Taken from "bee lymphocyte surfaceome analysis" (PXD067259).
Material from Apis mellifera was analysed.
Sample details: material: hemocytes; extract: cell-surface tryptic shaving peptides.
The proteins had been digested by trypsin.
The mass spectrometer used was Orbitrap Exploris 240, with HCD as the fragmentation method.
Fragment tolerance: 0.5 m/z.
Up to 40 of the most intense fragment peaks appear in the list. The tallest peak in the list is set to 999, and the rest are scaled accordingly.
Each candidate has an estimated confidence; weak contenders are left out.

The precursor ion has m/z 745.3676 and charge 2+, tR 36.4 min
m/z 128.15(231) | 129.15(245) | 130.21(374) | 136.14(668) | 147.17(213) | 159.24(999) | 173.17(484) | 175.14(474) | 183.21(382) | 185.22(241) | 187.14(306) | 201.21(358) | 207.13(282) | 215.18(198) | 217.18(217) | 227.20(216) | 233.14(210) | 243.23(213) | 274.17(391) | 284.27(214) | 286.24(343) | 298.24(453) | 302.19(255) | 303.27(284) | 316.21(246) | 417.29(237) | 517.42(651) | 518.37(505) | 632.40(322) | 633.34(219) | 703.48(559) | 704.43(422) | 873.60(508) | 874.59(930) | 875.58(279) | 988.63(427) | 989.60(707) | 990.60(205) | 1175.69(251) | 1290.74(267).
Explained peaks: 175.14 -> y1 +R, 303.27 -> y2 +Q, 517.42 -> y4 +TL, 632.40 -> y5 +D, 703.48 -> y6 +A, 873.60 -> y8 +GL, 988.63 -> y9 +D, 201.21 -> b2 +VT, 316.21 -> b3 +D, 286.24 -> y2-NH3, 183.21 -> b2-H2O, 298.24 -> b3-H2O, 173.17 -> a2, 159.24 -> imm W
Possible sequences:
1) VTDWDGLADTLQR - 99%
Modified residues: none
Monoisotopic mass: 1488.7209 Da
Mass error: -0.2 ppm
Intensity explained: 43%
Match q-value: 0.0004
Organism: Apis mellifera
Precursor neutral mass: 1488.721 Da
Order taken from the database: V1-T2, G6-L7, T10-L11